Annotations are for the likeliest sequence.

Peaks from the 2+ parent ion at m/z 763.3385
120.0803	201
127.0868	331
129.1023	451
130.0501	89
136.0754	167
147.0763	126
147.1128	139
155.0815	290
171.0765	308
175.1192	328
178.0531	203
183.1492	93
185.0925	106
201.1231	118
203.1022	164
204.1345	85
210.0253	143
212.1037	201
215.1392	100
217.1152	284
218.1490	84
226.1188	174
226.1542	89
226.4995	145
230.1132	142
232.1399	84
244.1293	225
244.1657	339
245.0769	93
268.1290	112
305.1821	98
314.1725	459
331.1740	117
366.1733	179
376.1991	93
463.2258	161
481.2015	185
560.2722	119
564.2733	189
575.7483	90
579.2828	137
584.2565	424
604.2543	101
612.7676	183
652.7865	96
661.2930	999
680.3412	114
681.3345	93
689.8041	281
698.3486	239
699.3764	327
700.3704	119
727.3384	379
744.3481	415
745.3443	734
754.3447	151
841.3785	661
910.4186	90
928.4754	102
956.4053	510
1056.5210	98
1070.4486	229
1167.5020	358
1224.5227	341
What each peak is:
175.1192 y1 +R
232.1399 y2 +G
376.1991 y4 +GS
463.2258 y5 +S
564.2733 y6 +T
727.3384 y7 +Y
956.4053 y9 +ND
1070.4486 y10 +N
1167.5020 y11 +P
584.2565 y11++
1224.5227 y12 +G
612.7676 y12++
661.2930 y13++ +P
689.8041 y14++ +G
575.7483 y11-NH3++
604.2543 y12-NH3++
652.7865 y13-NH3++
212.1037 internal GPG
120.0803 F immonium
136.0754 Y immonium
Shortlist:
1) FGPGPNNDYTSGSGR (secure, 98%)
Molecular formula: C64H92N20O24
Calculated mass: 1524.6593 Da
Backbone bonds with an ion: 12 of 14
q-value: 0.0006
Order not shown by the fragments: N7-D8, G12-S13

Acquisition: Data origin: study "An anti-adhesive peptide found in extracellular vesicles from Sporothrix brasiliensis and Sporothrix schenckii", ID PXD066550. Taxonomy: Sporothrix sp. The protein sample was treated with trypsin for digestion. Instrument: Orbitrap Exploris 480, HCD.